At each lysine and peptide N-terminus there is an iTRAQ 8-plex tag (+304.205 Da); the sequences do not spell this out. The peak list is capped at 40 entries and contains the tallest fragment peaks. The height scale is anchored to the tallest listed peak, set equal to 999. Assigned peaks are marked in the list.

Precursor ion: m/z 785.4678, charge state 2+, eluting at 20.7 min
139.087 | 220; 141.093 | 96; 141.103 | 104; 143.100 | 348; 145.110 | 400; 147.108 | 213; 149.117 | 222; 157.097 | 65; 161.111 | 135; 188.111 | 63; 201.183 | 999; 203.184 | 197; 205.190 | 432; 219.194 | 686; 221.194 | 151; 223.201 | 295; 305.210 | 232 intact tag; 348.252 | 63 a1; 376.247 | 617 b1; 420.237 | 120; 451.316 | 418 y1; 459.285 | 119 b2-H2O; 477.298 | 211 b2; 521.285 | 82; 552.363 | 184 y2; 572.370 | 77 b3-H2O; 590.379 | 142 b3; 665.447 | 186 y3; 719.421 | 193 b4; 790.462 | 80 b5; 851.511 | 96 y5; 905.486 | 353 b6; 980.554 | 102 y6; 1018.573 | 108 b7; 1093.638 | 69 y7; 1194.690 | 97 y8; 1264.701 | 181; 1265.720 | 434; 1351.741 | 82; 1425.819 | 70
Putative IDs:
- ATIEADITK, 0.99
PTMs: only the fixed ones
Chemical formula: C55[13C]14H120N16[15N]2O22
Theoretical neutral mass: 1568.9235 Da
Explained intensity: 37%
Source protein: Apolipoprotein A-I-1-like (A0A3Q1F658)
Protein's organism: Acanthochromis polyacanthus
Observed mass: 1568.921 Da
Residues the ladder does not order: none

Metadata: Species sampled: Acanthochromis polyacanthus. Sample conditions: material: whole brain; time: juvenile, 5 weeks old; extract: protein, tryptic peptides, SCX fractionated; mixed channels: control and elevated CO2 (short-term, long-term, inter-generational) for sensitive and tolerant parental phenotypes. The proteins underwent trypsin digestion. The instrument in this experiment was Q Exactive HF.